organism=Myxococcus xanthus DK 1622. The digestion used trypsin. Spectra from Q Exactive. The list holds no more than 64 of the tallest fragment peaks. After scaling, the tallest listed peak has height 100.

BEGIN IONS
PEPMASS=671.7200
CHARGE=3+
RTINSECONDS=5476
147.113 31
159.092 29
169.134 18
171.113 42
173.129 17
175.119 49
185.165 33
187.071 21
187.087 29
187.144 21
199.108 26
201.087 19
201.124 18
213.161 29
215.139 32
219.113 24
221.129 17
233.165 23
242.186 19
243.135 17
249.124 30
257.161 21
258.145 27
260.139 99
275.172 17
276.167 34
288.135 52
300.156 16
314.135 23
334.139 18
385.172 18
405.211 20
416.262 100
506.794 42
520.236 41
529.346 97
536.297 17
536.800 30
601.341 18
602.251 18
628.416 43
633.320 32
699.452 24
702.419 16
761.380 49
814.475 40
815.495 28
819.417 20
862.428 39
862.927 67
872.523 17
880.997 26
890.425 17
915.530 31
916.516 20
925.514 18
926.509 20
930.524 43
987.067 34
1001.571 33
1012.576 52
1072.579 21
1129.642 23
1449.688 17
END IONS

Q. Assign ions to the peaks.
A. {"175.119": "y1 +R", "416.262": "y4 +GLA", "529.346": "y5 +L", "628.416": "y6 +V", "699.452": "y7 +A", "814.475": "y8 +D", "915.530": "y9 +T", "1012.576": "y10 +P", "506.794": "y10 2+", "242.186": "b2 +LK", "702.419": "b6", "815.495": "b7 +L", "872.523": "b8 +G", "1001.571": "b9 +E", "300.156": "LGE internal", "314.135": "PTD internal", "385.172": "GEPT internal"}

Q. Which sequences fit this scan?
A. LKAEIFLGEPTDAVLGLAR (99%)